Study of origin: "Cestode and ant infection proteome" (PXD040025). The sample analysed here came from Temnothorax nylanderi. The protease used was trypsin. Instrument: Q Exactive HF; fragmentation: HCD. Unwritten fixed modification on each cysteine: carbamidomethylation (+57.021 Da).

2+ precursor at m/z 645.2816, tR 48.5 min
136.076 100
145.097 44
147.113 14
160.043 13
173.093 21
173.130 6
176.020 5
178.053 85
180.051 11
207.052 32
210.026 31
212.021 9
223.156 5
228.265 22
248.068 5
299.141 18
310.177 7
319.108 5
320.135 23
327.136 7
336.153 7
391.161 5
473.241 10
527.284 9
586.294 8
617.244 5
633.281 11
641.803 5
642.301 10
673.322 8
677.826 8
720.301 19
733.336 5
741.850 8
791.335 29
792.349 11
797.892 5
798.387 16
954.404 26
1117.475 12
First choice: TAYYASCYYK
ID confidence: 0.99
Mods: only the fixed ones
Formula: C60H80N12O18S
Explained intensity: 49%
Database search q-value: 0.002
Neutral mass: 1288.549 Da
Annotation: Y immonium 136.08 | a2 145.10 | y1 147.11 | b2 173.09 | int. SC 248.07 | int. YY-CO 299.14 | y2 310.18 | int. ASC 319.11 | int. YY 327.14 | b3 336.15 | y3 473.24 | y4 633.28 | y5 720.30 | y6 791.34 | y7 954.40 | y8 1117.48